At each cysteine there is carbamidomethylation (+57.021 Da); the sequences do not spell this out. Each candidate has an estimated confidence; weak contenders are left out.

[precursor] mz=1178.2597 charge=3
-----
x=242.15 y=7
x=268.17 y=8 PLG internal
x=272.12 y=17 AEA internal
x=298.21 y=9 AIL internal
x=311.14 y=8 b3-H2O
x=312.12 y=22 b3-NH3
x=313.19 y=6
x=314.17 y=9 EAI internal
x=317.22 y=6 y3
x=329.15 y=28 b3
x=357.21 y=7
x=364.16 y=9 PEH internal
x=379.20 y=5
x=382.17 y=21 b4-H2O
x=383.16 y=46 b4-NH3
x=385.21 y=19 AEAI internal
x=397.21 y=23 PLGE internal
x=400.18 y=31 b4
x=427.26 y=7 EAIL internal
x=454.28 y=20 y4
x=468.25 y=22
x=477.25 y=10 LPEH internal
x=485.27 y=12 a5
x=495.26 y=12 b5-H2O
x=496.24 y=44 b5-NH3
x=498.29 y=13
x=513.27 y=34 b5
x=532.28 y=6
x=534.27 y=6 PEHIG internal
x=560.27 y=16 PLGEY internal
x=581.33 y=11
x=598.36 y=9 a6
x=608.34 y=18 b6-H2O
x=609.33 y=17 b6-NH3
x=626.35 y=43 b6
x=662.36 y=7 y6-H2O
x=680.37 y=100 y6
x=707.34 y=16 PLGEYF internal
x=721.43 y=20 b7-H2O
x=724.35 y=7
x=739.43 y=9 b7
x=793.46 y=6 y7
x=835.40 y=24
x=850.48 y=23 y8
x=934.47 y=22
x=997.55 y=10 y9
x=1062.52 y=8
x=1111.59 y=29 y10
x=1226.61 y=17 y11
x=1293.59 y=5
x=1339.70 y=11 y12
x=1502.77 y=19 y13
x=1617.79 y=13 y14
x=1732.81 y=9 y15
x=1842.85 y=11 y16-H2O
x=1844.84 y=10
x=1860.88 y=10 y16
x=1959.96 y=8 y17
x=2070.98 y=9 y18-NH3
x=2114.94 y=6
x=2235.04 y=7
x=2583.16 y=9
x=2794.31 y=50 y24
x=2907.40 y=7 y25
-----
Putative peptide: QAEAILIPLGEYFQVQDDYLDNFGLPEHIGK
P(correct): 0.99
Molecular formula: C163H242N38O50
Calculated mass: 3531.7562 Da
Explained intensity: 83%
Cleavages seen: 19 of 30
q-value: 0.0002
Order not fixed by the main ion series: Q1-E3, P8-Q14, P26-E27, I29-K31

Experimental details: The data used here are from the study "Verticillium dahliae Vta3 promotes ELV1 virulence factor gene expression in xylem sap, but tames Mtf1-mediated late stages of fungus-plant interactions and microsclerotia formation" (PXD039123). The sample derives from Verticillium dahliae JR2. The sample: strain: JR2; material: mycelium; medium: potato dextrose medium; time: 5 days growth; extract: GFP-Trap pull-down eluate. Cleavage enzyme: trypsin. The instrument was Q Exactive HF. Fragment peaks have been charge-reduced to 1+ wherever their charge could be determined.